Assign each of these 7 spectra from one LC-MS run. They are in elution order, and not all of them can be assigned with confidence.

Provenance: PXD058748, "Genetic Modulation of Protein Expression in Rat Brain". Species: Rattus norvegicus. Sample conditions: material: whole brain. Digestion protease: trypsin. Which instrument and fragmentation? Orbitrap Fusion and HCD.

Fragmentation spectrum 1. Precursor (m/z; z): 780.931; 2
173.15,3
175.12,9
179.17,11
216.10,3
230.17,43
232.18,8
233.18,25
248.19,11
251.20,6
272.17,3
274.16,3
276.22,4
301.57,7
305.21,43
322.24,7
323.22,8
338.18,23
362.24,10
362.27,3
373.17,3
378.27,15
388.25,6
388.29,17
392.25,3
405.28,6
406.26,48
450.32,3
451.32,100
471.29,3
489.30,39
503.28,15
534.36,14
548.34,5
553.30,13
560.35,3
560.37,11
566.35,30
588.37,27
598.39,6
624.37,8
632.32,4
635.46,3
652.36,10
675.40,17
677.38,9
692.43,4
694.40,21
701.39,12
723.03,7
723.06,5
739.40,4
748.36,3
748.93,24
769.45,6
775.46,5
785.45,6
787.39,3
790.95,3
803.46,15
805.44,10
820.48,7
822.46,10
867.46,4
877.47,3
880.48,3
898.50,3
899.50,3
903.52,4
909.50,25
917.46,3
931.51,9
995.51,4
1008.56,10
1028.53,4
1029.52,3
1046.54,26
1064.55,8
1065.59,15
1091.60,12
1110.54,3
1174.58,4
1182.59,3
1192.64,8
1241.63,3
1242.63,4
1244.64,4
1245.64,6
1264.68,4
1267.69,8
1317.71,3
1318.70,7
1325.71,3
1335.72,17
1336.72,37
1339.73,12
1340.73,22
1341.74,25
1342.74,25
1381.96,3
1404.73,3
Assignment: (tmtpro)-TM(ox)VSQQDK(tmtpro)
Confidence in the match: 99%
Modifications: a TMTpro tag on the N-terminus, oxidation on M2 and a TMTpro tag on K8; Elemental formula: C53[13C]14H115N13[15N]4O22S
Annotated peaks: y1 = 451.32, y2 = 566.35, y3 = 694.40, y4 = 822.46, y5 = 909.50, y6 = 1008.56, b1 = 406.26, b2 = 553.30, b3 = 652.36, b4 = 739.40, b5 = 867.46, b6 = 995.51, b7 = 1110.54, y2-H2O = 548.34, y3-NH3 = 677.38, y4-NH3 = 805.44, y7-CH4SO = 1091.60, b2-CH4SO = 489.30, b3-CH4SO = 588.37, b4-CH4SO = 675.40, b5-CH4SO = 803.46, b6-CH4SO = 931.51, b7-CH4SO = 1046.54, a1 = 378.27, a3 = 624.37, prec-CH4SO^2 = 748.93, cleaved tag = 305.21

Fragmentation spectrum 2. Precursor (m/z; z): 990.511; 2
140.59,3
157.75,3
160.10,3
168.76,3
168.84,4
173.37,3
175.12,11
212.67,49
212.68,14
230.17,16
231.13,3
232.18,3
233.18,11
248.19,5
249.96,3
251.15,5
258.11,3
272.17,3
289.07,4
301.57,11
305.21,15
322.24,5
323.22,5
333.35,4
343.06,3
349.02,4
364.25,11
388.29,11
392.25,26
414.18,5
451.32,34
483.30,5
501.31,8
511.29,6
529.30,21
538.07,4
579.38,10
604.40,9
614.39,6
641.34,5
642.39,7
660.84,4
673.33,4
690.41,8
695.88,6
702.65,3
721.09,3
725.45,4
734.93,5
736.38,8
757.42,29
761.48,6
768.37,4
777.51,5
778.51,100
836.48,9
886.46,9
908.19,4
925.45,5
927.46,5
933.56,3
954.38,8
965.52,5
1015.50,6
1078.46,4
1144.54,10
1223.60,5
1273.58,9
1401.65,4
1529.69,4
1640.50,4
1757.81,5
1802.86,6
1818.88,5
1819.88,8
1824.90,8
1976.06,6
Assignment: (tmtpro)-SHLDEEEEQQK(tmtpro)
Confidence in the match: 99%
Modifications: a TMTpro tag on the N-terminus and a TMTpro tag on K11; Elemental formula: C71[13C]14H136N18[15N]4O31
Annotated peaks: y1 = 451.32, y2 = 579.38, y4 = 836.48, y5 = 965.52, y7 = 1223.60, b1 = 392.25, b2 = 529.30, b3 = 642.39, b4 = 757.42, b5 = 886.46, b6 = 1015.50, b7 = 1144.54, b8 = 1273.58, b9 = 1401.65, b10 = 1529.69, y3-NH3 = 690.41, b2-H2O = 511.29, a1 = 364.25, a2 = 501.31, a3 = 614.39, cleaved tag = 305.21

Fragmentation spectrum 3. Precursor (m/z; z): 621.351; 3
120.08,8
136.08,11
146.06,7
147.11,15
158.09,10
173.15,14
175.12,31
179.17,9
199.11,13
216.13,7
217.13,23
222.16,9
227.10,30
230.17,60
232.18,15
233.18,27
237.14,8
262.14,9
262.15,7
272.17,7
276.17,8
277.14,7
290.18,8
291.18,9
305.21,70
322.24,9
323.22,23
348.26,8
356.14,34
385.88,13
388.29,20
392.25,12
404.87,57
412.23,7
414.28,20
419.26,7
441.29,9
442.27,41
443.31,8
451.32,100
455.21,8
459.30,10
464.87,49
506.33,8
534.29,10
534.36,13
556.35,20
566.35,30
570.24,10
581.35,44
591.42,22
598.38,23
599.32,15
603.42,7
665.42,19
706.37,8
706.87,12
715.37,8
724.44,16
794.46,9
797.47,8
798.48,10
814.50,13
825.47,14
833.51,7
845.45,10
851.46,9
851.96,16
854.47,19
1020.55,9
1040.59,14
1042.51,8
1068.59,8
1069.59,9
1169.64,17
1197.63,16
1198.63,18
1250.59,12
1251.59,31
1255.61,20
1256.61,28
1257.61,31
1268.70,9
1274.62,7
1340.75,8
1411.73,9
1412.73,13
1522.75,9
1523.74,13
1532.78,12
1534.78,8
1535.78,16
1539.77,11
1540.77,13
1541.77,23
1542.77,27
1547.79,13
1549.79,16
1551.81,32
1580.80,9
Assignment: (tmtpro)-HRPFPEEVDK(tmtpro)
Confidence in the match: 99%
Modifications: a TMTpro tag on the N-terminus and a TMTpro tag on K10; Elemental formula: C72[13C]14H134N18[15N]4O23
Annotated peaks: y1 = 451.32, y2 = 566.35, y3 = 665.42, y4 = 794.46, y6 = 1020.55, b1 = 442.27, b2 = 598.38, b6 = 1068.59, b7 = 1197.63, b7^2 = 599.32, b9 = 1411.73, b9^2 = 706.37, b2-NH3 = 581.35, b2-NH3^2 = 291.18, b4-NH3 = 825.47, a1 = 414.28, a6 = 1040.59, a7 = 1169.64, int(PEE) = 356.14, int(PEEV) = 455.21, int(PEEVD) = 570.24, Imm-F = 120.08, cleaved tag = 305.21, b9^2 M+1 = 706.87, b6 M+1 = 1069.59, b7 M+1 = 1198.63, b9 M+1 = 1412.73

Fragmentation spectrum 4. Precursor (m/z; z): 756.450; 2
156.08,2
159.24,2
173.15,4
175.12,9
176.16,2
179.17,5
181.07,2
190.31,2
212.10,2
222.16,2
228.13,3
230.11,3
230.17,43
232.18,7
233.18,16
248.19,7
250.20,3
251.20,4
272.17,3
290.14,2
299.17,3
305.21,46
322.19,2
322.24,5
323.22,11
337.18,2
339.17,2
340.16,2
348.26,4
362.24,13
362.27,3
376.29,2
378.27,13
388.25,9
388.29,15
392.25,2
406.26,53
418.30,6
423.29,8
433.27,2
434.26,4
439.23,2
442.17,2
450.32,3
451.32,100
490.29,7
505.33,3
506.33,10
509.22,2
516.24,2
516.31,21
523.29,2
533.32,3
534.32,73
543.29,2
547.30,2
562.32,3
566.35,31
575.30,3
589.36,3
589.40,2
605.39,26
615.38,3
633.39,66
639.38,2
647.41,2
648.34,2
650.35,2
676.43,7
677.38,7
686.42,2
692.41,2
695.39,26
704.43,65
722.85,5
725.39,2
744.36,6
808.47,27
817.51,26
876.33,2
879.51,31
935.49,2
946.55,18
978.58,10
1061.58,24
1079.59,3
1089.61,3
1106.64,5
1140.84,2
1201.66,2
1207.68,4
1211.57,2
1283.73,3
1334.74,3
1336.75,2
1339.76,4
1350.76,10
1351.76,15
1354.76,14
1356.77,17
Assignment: (tmtpro)-TQVALEDK(tmtpro)
Confidence in the match: 99%
Modifications: a TMTpro tag on the N-terminus and a TMTpro tag on K8; Elemental formula: C54[13C]14H116N12[15N]4O21
Annotated peaks: y1 = 451.32, y2 = 566.35, y3 = 695.39, y4 = 808.47, y5 = 879.51, y6 = 978.58, y7 = 1106.64, b1 = 406.26, b2 = 534.32, b3 = 633.39, b4 = 704.43, b5 = 817.51, b6 = 946.55, b7 = 1061.58, y3-H2O = 677.38, y7-NH3 = 1089.61, b2-H2O = 516.31, b3-H2O = 615.38, b4-H2O = 686.42, a1 = 378.27, a2 = 506.33, a3 = 605.39, a4 = 676.43, int(QV) = 228.13, int(QVA) = 299.17, cleaved tag = 305.21

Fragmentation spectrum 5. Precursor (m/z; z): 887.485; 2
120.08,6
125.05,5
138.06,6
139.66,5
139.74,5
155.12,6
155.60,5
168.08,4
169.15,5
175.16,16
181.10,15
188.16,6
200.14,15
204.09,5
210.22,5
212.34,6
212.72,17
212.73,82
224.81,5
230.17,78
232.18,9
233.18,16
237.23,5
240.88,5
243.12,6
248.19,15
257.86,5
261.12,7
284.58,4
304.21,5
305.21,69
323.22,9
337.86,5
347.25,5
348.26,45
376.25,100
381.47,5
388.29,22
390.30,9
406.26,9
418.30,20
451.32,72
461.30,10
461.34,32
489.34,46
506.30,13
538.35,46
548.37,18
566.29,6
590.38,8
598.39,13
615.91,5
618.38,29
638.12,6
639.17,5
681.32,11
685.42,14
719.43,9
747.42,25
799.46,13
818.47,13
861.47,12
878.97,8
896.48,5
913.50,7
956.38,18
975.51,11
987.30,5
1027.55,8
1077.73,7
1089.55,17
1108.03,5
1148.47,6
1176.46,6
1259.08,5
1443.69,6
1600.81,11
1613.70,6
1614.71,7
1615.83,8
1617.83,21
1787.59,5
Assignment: (tmtpro)-AIEENNNFSK(tmtpro)
Confidence in the match: 55%
Other possibilities: (tmtpro)-ALEENNNFSK(tmtpro) (confidence 40%)
Annotated peaks under the best match: y1 = 451.32, y2 = 538.35, y3 = 685.42, y4 = 799.46, y5 = 913.50, y6 = 1027.55, b1 = 376.25, b2 = 489.34, b3 = 618.38, b4 = 747.42, b5 = 861.47, b6 = 975.51, b7 = 1089.55, y5-NH3 = 896.48, a1 = 348.26, a2 = 461.34, a3 = 590.38, a4 = 719.43, prec-NH3^2 = 878.97, Imm-F = 120.08, cleaved tag = 305.21

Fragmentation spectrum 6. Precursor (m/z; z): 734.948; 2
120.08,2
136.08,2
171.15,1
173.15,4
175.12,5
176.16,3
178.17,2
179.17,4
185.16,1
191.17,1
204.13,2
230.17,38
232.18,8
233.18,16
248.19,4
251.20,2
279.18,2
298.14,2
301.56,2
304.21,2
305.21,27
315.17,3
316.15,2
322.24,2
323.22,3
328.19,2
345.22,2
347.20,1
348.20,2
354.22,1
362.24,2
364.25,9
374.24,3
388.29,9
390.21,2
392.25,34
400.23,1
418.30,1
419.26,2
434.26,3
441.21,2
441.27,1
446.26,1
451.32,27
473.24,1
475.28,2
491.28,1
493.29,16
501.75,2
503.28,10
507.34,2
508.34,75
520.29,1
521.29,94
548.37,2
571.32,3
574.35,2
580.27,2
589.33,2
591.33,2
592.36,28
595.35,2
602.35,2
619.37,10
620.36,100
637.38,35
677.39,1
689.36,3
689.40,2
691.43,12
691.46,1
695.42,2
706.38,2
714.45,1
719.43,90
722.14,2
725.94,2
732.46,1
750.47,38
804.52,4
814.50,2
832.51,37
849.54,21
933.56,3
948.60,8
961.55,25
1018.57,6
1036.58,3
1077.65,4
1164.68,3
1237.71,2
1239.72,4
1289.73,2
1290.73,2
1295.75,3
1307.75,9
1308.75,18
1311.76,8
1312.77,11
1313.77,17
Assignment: (tmtpro)-SEVVLEGK(tmtpro)
Confidence in the match: 99%
Modifications: a TMTpro tag on the N-terminus and a TMTpro tag on K8; Elemental formula: C53[13C]14H115N11[15N]4O20
Annotated peaks: y1 = 451.32, y2 = 508.34, y3 = 637.38, y4 = 750.47, y5 = 849.54, y6 = 948.60, y7 = 1077.65, b1 = 392.25, b2 = 521.29, b3 = 620.36, b4 = 719.43, b5 = 832.51, b6 = 961.55, b7 = 1018.57, y3-H2O = 619.37, y4-H2O = 732.46, b2-H2O = 503.28, b3-H2O = 602.35, b5-H2O = 814.50, a1 = 364.25, a2 = 493.29, a3 = 592.36, a4 = 691.43, a5 = 804.52, a6 = 933.56, prec-H2O^2 = 725.94, int(EVV) = 328.19, int(EVVL) = 441.27, cleaved tag = 305.21

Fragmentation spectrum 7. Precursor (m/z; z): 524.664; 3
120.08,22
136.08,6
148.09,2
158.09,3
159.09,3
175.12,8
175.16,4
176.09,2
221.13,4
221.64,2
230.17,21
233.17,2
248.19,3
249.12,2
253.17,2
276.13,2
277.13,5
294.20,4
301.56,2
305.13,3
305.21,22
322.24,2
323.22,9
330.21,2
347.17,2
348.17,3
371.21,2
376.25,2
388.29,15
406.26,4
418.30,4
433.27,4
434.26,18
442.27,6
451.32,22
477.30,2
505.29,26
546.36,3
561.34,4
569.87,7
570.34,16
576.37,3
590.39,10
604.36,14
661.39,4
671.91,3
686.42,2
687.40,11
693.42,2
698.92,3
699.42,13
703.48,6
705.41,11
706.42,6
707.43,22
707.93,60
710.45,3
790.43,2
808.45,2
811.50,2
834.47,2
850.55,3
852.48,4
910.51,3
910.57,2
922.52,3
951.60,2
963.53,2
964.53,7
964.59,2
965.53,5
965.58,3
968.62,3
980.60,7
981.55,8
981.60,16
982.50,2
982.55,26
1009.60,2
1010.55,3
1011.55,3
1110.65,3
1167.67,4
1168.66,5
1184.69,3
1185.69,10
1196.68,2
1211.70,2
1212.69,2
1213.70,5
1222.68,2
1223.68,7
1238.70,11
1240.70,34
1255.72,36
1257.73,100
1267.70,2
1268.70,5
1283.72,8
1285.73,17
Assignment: (tmtpro)-EAVTFLRK(tmtpro)
Confidence in the match: 99%
Modifications: a TMTpro tag on the N-terminus and a TMTpro tag on K8; Elemental formula: C60[13C]14H124N14[15N]4O18
Annotated peaks: y1 = 451.32, y5 = 968.62, y7^2 = 569.87, b1 = 434.26, b2 = 505.29, b3 = 604.36, b4 = 705.41, b5 = 852.48, b7^2 = 561.34, y2-NH3 = 590.39, y3-NH3 = 703.48, y4-NH3 = 850.55, y5-NH3 = 951.60, b4-H2O = 687.40, b5-H2O = 834.47, a1 = 406.26, a2 = 477.30, a3 = 576.37, Imm-F = 120.08, cleaved tag = 305.21